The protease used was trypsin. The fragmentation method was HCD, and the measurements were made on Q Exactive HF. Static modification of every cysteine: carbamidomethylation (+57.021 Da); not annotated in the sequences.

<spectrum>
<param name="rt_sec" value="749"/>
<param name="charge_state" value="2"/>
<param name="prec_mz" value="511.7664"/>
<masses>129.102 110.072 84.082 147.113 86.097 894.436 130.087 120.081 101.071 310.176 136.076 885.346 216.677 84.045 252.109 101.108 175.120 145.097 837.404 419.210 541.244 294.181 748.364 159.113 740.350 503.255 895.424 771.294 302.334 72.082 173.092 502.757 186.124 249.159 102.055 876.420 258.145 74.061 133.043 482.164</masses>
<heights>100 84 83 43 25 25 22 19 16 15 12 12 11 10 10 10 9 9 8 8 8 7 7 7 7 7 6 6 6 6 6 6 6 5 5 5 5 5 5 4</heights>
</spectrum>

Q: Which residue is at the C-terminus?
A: Residue: lysine (K).

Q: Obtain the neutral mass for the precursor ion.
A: 1021.518 Da, calculated as (m/z − 1.00728) × 2.

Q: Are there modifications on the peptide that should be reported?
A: Modifications to report: none.

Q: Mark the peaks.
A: y1 = 147.113 | y7 = 740.350 | y8 = 837.404 | y8++ = 419.210 | y9 = 894.436 | b2 = 186.124 | b8 = 748.364 | b9 = 876.420 | y1-H2O = 129.102 | y1-NH3 = 130.087 | y2-NH3 = 258.145 | a1 = 101.108 | precursor-H2O++ = 502.757 | precursor-NH3++ = 503.255 | imm(Q-NH3) = 84.045 | imm(K-NH3) = 84.082 | imm(Q) = 101.071 | imm(F) = 120.081

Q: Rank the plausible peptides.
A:
* KGPSFSGSQK: almost certain
Probably mixed in: HNDDSCFK [z=2] - b2 = 252.109 | y2 = 294.181 | b4 = 482.164 | y4 = 541.244 | y6 = 771.294 | y7 = 885.346